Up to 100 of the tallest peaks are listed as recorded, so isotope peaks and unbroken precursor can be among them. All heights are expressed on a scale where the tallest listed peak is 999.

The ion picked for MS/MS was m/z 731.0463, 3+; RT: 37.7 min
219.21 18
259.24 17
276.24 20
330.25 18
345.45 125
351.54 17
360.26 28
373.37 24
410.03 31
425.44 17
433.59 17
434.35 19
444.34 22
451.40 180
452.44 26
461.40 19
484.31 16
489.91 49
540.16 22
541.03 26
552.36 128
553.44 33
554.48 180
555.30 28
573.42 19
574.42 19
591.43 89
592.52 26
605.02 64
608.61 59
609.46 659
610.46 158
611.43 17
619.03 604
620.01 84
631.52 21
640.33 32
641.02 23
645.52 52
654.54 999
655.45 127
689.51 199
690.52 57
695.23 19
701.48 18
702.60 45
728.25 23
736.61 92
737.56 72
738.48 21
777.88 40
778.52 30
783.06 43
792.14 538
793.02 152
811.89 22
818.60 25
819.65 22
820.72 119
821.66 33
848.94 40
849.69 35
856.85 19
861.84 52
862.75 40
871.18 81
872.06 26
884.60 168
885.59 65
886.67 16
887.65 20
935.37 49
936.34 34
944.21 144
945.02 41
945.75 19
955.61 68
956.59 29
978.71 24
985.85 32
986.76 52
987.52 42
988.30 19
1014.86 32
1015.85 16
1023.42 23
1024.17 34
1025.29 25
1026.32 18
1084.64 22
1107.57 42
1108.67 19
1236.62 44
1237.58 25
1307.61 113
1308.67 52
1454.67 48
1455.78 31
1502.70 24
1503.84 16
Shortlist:
- (+304.21)-RLDEC(+57.02)EEAFQGTK(+304.21) (0.99)
Modified residues: an iTRAQ 8-plex tag on the N-terminus, carbamidomethylation on C5 and an iTRAQ 8-plex tag on K13
Elemental formula: C79[13C]14H151N25[15N]2O31S
Explained intensity: 68%
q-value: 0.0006
Residues the ladder does not order: L2-D3
Fragment ions: 345.45 = b3(2+) | 451.40 = y1 | 452.44 = y1 iso1 | 461.40 = b1 | 489.91 = b5(2+) | 552.36 = y2 | 553.44 = y2 iso1 | 554.48 = b6(2+) | 591.43 = y3-H2O | 609.46 = y3 | 610.46 = y3 iso1 | 619.03 = b7(2+) | 654.54 = b8(2+) | 689.51 = b3 | 690.52 = b3 iso1 | 792.14 = b10(2+) | 818.60 = b4 | 820.72 = b11(2+) | 871.18 = b12(2+) | 884.60 = y5 | 885.59 = y5 iso1 | 955.61 = y6 | 956.59 = y6 iso1 | 978.71 = b5 | 1084.64 = y7 | 1107.57 = b6 | 1108.67 = b6 iso1 | 1236.62 = b7 | 1237.58 = b7 iso1 | 1307.61 = b8 | 1308.67 = b8 iso1 | 1454.67 = b9 | 1455.78 = b9 iso1 | 1502.70 = y10 | 1503.84 = y10 iso1

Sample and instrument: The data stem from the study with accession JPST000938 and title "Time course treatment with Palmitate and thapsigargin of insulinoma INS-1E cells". The sample under study is from Rattus rattus. Recorded for this sample: material: INS-1E insulinoma cells; strain: INS-1E. The protein sample was treated with trypsin for digestion. MS instrument: LTQ Orbitrap Velos | fragmentation: CID. Fragment masses are of low resolution, good to about 0.5 m/z.